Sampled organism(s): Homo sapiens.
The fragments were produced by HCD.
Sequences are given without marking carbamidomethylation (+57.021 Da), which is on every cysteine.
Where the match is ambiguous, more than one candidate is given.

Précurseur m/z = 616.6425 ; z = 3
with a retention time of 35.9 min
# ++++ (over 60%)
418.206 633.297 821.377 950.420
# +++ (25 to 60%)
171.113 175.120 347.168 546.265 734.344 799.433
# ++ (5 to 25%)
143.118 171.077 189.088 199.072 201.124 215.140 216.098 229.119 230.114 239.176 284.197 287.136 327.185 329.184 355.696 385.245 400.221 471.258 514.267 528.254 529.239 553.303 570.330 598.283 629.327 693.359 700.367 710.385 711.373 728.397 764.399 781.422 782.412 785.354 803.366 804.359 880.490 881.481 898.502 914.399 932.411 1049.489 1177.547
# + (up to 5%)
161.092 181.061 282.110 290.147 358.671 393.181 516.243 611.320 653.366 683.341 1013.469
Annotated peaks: 175.120 y1 +R, 290.147 y2 +D, 347.168 y3 +G, 418.206 y4 +A, 546.265 y5 +Q, 633.297 y6 +S, 734.344 y7 +T, 821.377 y8 +S, 950.420 y9 +E, 1049.489 y10 +V, 1177.547 y12 +GA, 171.113 b2 +VA, 284.197 b3 +L, 385.245 b4 +T, 570.330 b6 +NA, 728.397 b8 +TG, 799.433 b9 +A, 898.502 b10 +V, 528.254 y5-H2O, 529.239 y5-NH3, 358.671 y7-H2O++, 803.366 y8-H2O, 932.411 y9-H2O, 516.243 y10-H2O++, 553.303 b6-NH3, 653.366 b7-H2O, 710.385 b8-H2O, 711.373 b8-NH3, 781.422 b9-H2O, 782.412 b9-NH3, 880.490 b10-H2O, 881.481 b10-NH3, 143.118 a2, 161.092 internal ST-CO, 171.077 internal ST-H2O, 189.088 internal ST, 201.124 internal VE-CO, 215.140 internal LT, 216.098 internal TN, 229.119 internal VE, 230.114 internal ATG, 287.136 internal TNA, 329.184 internal LTN, 400.221 internal ALTN
Peptide: VALTNATGAVESTSQAGDR (99%)
Theoretical neutral mass: 1846.9021 Da
Precursor error: +1.9 ppm
Matched intensity: 86%
Cleavages seen: 16 of 18
From protein: Protein kinase C and casein kinase substrate in neurons protein 1 (PACSIN1, Q9BY11)
Position in protein: 326-344
Protein's organism: Homo sapiens
Residues the ladder does not order: V1-A2, N5-A6